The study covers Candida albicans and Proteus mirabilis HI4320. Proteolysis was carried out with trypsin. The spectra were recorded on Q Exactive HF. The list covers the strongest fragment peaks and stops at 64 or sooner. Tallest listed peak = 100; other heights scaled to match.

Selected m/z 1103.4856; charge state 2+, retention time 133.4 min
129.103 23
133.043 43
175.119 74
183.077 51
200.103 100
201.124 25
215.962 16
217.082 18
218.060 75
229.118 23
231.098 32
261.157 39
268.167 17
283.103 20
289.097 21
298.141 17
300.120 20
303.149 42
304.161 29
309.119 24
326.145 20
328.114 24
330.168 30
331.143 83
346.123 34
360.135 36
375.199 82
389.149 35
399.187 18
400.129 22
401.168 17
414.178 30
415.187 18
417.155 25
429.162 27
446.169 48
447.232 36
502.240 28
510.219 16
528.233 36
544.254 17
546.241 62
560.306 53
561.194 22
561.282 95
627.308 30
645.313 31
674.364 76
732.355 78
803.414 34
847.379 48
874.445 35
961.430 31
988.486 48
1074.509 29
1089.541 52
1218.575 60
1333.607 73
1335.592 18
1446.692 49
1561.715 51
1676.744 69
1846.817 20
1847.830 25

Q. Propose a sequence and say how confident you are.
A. AQC(+57.02)GIDDLDETNAELWAER
Chance of being right: 99%

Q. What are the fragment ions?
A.
y1	175.12
y2	304.16
y3	375.20
y4	561.28
y5	674.36
y6	803.41
y7	874.45
y8	988.49
y9	1089.54
y10	1218.58
y11	1333.61
y12	1446.69
y13	1561.72
y14	1676.74
b2	200.10
b3	360.14
b4	417.16
y4-NH3	544.25
b2-NH3	183.08
b4-NH3	400.13
int. ID-CO	201.12
int. C(+57.02)G	218.06
int. ID	229.12
int. ET	231.10
int. QC(+57.02)	289.10
int. DET-H2O	328.11
int. C(+57.02)GI	331.14
int. DET	346.12
int. GIDD	401.17
int. C(+57.02)GID	446.17
immonium C(cam)	133.04